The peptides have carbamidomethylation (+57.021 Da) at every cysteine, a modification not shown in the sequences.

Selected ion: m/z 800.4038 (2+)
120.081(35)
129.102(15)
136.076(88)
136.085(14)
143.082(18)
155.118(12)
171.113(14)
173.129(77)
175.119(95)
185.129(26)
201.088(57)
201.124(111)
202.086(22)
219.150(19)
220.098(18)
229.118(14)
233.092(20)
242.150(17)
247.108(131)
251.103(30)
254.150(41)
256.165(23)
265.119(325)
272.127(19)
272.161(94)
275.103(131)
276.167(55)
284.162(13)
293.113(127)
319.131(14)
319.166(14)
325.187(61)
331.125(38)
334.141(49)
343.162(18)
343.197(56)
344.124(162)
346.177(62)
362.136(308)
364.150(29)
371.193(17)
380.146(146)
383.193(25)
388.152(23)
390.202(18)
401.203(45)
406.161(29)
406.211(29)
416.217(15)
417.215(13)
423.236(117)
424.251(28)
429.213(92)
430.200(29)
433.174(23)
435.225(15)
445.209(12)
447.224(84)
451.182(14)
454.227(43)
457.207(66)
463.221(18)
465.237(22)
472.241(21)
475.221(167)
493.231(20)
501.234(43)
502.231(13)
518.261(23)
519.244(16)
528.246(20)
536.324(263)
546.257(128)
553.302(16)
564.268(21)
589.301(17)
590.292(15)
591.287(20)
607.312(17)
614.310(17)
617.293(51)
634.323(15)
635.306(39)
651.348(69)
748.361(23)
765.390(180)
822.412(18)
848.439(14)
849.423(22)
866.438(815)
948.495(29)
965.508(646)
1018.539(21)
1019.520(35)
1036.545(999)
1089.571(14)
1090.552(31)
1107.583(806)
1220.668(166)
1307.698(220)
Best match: EYSLAAVTNDIFTR
Certainty: very strong, 99%
Alternative assignments: none
Elemental formula: C71H110N18O24
Error: -0.6 ppm
Bond coverage: 12 of 13
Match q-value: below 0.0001
Source protein: CobW/HypB/UreG nucleotide-binding domain-containing protein (FUG_LOCUS72893, A0A2H3GDX8)
Location: 66-79
Taxon: Gibberella zeae
Neutral mass: 1598.793 Da
Residues the ladder does not order: E1-Y2
Ion assignments: 1036.545 = y9 | 866.438 = y7 | 1107.583 = y10 | 965.508 = y8 | 265.119 = a2 | 362.136 = b3-H2O | 536.324 = y4 | 1307.698 = y12 | 765.390 = y6 | 475.221 = b4-H2O | 1220.668 = y11 | 380.146 = b3 | 275.103 = b2-H2O | 546.257 = b5-H2O | 293.113 = b2 | 423.236 = y3 | 201.124 = int SL | 175.119 = y1 | 272.161 = int SLA | 136.076 = imm. Y | 173.129 = int SL-CO | 651.348 = y5 | 343.197 = int SLAA | 276.167 = y2 | 617.293 = b6-H2O | 254.150 = int SLA-H2O | 635.306 = b6 | 331.125 = int TND | 120.081 = imm. F | 1019.520 = y9-NH3 | 1090.552 = y10-NH3 | 251.103 = int YS | 406.211 = y3-NH3 | 185.129 = int LA | 256.165 = int LAA | 748.361 = y6-NH3 | 465.237 = a4 | 1018.539 = y9-H2O | 564.268 = b5 | 493.231 = b4 | 233.092 = int YS-H2O | 143.082 = int AA | 343.162 = int NDI | 242.150 = int AAV | 607.312 = a6 | 634.323 = y5-NH3 | 435.225 = int YSLA | 229.118 = int DI | 1089.571 = y10-H2O | 171.113 = int AV

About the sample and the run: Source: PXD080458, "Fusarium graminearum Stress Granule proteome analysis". Source species: Fusarium graminearum. Stress granule-enriched fraction separated by SDS-PAGE; bands excised and trypsin digested; EASY-nLC-1000 with PepMap C18, 90 min gradient; Q Exactive, positive mode, data-dependent top-10 HCD. The sample: extract: stress granule-enriched fraction. Enzyme: trypsin. Instrument used: Q Exactive.